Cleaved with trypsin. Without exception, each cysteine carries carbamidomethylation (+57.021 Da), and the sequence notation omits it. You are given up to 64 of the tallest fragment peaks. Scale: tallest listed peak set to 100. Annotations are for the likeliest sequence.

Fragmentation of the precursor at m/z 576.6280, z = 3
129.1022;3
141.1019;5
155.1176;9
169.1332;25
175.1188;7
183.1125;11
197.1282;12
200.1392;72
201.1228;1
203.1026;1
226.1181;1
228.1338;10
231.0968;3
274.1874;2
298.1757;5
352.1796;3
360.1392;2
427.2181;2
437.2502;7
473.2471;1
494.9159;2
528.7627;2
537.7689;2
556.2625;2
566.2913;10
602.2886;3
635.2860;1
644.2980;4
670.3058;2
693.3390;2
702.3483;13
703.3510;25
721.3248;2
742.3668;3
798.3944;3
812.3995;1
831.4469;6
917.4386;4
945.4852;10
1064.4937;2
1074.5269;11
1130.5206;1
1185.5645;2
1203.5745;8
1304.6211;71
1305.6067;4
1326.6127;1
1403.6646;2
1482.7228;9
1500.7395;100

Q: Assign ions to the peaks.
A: 175.12 y1+, 274.19 y2+, 437.25 y3+, 566.29 y4+, 703.35 y5+, 352.18 y5++, 831.45 y6+, 945.49 y7+, 473.25 y7++, 1074.53 y8+, 537.77 y8++, 1203.57 y9+, 602.29 y9++, 1304.62 y10+, 702.35 y11++, 1500.74 y12+, 228.13 b2+, 528.76 y8-H2O++, 1185.56 y9-H2O+, 644.30 y10-NH3++, 693.34 y11-H2O++, 1482.72 y12-H2O+, 742.37 y12-NH3++, 200.14 a2+, 169.13 internal PV-CO, 183.11 internal VT-H2O, 197.13 internal PV, 201.12 internal VT, 203.10 internal TE-CO, 231.10 internal TE, 298.18 internal PVT, 360.14 internal TEE, 427.22 internal PVTE, 556.26 internal PVTEE, 670.31 internal PVTEEN

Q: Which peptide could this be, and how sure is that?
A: NIPVTEENKHEYVR
ID confidence: almost certain, 99%
Other contenders: none close

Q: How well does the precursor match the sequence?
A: Calculated m/z 576.6286 implies an error of -1.0 ppm.

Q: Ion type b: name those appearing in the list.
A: b2.

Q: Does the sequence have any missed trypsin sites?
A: The peptide has 1, after K9.